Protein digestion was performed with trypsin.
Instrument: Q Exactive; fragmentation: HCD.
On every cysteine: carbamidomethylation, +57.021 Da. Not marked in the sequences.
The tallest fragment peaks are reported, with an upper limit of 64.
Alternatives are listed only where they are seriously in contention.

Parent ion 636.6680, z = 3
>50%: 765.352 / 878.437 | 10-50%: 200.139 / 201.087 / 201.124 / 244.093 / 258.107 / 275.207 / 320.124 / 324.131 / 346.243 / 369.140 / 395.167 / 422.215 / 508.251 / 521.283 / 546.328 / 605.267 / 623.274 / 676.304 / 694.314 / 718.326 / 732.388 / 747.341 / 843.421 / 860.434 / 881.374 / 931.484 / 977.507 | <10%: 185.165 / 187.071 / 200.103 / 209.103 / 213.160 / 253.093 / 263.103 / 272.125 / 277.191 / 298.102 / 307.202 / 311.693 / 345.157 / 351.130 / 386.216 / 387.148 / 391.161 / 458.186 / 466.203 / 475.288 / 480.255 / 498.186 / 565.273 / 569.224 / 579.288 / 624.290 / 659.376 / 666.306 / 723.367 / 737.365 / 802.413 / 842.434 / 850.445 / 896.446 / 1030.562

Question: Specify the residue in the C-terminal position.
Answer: K, that is, lysine.

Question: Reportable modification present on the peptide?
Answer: Modifications to report: none.

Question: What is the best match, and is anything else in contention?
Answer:
1. EAVAHDAAIVAQGEAEAKK (almost certain, 99%)

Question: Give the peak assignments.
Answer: 185.17 -> internal IV-CO, 187.07 -> internal DA, 200.10 -> internal AQ, 200.14 -> internal AK, 201.09 -> b2+, 209.10 -> internal AH, 213.16 -> internal IV, 253.09 -> internal HD, 258.11 -> internal DAA, 272.13 -> internal AEA, 275.21 -> y2+, 324.13 -> internal AHD, 346.24 -> y3+, 387.15 -> internal GEAE, 395.17 -> internal AHDA, 422.22 -> y8-NH3++, 475.29 -> y4+, 480.26 -> b10-H2O++, 508.25 -> b5+, 546.33 -> y5+, 605.27 -> b6-H2O+, 623.27 -> b6+, 676.30 -> b7-H2O+, 694.31 -> b7+, 732.39 -> y7+, 747.34 -> b8-H2O+, 765.35 -> b8+, 842.43 -> y8-H2O+, 843.42 -> y8-NH3+, 850.45 -> a9+, 878.44 -> b9+, 931.48 -> y9+, 977.51 -> b10+, 1030.56 -> y10+